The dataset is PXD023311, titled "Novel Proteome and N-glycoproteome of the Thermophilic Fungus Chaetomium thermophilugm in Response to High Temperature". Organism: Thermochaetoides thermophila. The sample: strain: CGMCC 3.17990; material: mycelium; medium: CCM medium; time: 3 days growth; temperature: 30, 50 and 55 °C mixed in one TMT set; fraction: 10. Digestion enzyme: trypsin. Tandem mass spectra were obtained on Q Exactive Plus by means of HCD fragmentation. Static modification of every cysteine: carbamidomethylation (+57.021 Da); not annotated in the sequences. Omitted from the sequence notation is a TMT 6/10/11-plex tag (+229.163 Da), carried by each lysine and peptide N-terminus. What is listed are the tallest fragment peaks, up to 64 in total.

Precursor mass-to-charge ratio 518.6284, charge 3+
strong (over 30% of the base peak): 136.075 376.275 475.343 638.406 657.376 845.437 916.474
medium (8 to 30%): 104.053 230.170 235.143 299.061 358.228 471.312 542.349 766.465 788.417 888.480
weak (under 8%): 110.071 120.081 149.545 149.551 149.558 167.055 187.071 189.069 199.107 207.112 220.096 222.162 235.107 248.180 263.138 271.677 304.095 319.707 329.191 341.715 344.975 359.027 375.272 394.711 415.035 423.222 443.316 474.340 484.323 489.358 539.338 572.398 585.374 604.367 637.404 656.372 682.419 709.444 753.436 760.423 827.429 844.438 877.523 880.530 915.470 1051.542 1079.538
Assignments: y1 376.275, b4 657.376, y2 475.343, Y immonium 136.075, b6 845.437, b7 916.474, y3 638.406, M immonium 104.053, b2 471.312, b5 788.417, y5 766.465, intact tag 230.170, b1 358.228, internal-YV-28 235.143, a7 888.480, b3 542.349, y4 709.444, b8 1079.538, internal-AY-28 207.112, internal-YV 263.138, a2 443.316, internal-AY 235.107, internal-AD 187.071, a8 1051.542, b6-18 827.429, internal-DMG 304.095, a5 760.423, internal-MG 189.069, y3^2+ 319.707
Proposed peptide: QIADMGAYVK
Estimated confidence: confident, 99%
Not ruled out: n/a
Mods: only the fixed ones; Chemical formula: C64[13C]8H118N14[15N]2O19S; Calculated monoisotopic mass: 1552.8689 Da; Mass error: -3.6 ppm; Bonds covered: 9 of 9; From protein: Eukaryotic translation initiation factor 2 subunit alpha (CTHT_0032740, G0S597); Species: Chaetomium thermophilum